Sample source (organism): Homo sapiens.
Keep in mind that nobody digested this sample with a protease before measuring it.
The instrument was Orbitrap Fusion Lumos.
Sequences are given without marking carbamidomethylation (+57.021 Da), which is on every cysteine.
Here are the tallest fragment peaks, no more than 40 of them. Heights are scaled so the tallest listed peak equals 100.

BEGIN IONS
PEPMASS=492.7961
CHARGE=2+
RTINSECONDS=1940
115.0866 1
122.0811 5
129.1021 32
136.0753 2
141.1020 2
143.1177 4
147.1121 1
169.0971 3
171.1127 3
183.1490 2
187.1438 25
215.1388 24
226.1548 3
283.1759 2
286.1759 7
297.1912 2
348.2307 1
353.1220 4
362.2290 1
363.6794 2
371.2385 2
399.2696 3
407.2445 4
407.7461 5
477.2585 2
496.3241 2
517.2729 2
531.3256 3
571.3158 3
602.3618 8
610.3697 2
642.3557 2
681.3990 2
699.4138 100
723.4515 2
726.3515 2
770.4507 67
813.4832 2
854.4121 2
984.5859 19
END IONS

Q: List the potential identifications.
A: TLAPAIRDK
Confidence: 99%

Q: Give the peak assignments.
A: {"y6": 699.4138, "y7": 770.4507, "y1-H2O": 129.1021, "a2": 187.1438, "b2": 215.1388, "prec": 984.5859, "y5": 602.3618, "b3": 286.1759, "internal-AP": 169.0971, "y4": 531.3256, "internal-AP-CO": 141.1020, "b7": 723.4515, "y6-H2O": 681.3990, "y1": 147.1121, "b7++": 362.2290}

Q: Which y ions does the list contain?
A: y1, y4, y5, y6 and y7.